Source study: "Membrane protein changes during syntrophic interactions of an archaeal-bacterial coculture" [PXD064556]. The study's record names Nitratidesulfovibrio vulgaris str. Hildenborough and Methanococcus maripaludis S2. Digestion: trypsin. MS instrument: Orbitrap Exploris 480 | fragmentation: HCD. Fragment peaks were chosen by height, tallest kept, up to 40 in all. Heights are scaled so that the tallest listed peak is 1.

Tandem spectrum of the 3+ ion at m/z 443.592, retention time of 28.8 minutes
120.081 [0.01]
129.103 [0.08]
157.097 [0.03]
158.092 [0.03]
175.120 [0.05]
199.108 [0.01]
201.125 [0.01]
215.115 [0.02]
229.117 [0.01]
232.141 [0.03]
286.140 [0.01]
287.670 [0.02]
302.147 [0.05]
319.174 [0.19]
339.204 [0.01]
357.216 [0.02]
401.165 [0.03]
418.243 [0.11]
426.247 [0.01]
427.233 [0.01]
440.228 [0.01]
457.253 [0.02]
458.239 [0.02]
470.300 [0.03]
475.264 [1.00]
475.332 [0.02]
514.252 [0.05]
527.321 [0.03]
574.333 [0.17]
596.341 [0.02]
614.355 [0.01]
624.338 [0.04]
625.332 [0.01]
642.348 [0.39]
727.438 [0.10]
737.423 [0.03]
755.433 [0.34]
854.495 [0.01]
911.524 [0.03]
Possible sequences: {"KLDIGDIVGVSGR": "high"}
Protein match: Lysine--tRNA ligase (lysS, Q729H5)
Identified fragments: internal VG-CO (129.103), internal VG (157.097), y(1)-NH3 (158.092), y(1) (175.120), internal LD-CO (201.125), y(2)-NH3 (215.115), internal LD (229.117), y(2) (232.141), internal DIG (286.140), y(6)++ (287.670), y(3)-NH3 (302.147), y(3) (319.174), b(3)-H2O (339.204), b(3) (357.216), internal DIGD (401.165), y(4) (418.243), y(5)-H2O (457.253), y(5)-NH3 (458.239), b(4) (470.300), y(5) (475.264), b(5) (527.321), y(6) (574.333), a(6) (614.355), b(6)-H2O (624.338), b(6) (642.348), a(7) (727.438), b(7)-H2O (737.423), b(7) (755.433), b(8) (854.495), b(9) (911.524)